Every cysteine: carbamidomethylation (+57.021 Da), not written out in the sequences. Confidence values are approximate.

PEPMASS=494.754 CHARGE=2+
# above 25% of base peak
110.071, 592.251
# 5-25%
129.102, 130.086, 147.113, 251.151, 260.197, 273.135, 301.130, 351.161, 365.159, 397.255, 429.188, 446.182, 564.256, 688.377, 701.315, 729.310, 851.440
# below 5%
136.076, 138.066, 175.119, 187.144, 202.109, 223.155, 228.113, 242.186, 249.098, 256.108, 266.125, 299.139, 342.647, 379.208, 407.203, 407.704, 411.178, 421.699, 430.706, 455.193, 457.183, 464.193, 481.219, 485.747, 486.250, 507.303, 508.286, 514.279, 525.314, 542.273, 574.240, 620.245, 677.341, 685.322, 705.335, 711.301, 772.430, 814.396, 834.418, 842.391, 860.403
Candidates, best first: {"HYYQHLK": "99%"}
Calculated mass: 987.4926 Da
Intensity explained: 86%
Bonds covered: 6 of 6
Fragment assignments: {"110.071": "Imm-H", "129.102": "y1-H2O+", "130.086": "y1-NH3+", "136.076": "Imm-Y", "147.113": "y1+", "223.155": "internal-HL-CO", "242.186": "y2-H2O+", "251.151": "internal-HL", "260.197": "y2+", "266.125": "internal-QH", "273.135": "a2+", "301.130": "b2+", "365.159": "b5++", "379.208": "internal-QHL", "397.255": "y3+", "421.699": "b6++", "429.188": "internal-YQH", "446.182": "b3-H2O+", "455.193": "internal-YYQ", "464.193": "b3+", "485.747": "precursor-H2O++", "486.250": "precursor-H2O++ 13C", "507.303": "y4-H2O+", "508.286": "y4-NH3+", "525.314": "y4+", "542.273": "internal-YQHL", "564.256": "a4+", "574.240": "b4-H2O+", "592.251": "b4+", "688.377": "y5+", "701.315": "a5+", "711.301": "b5-H2O+", "729.310": "b5+", "814.396": "a6+", "834.418": "y6-NH3+", "842.391": "b6+", "851.440": "y6+"}

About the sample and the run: Peptides were produced with trypsin as the protease. The measurements used Orbitrap Exploris 480 as the mass spectrometer and HCD for fragmentation.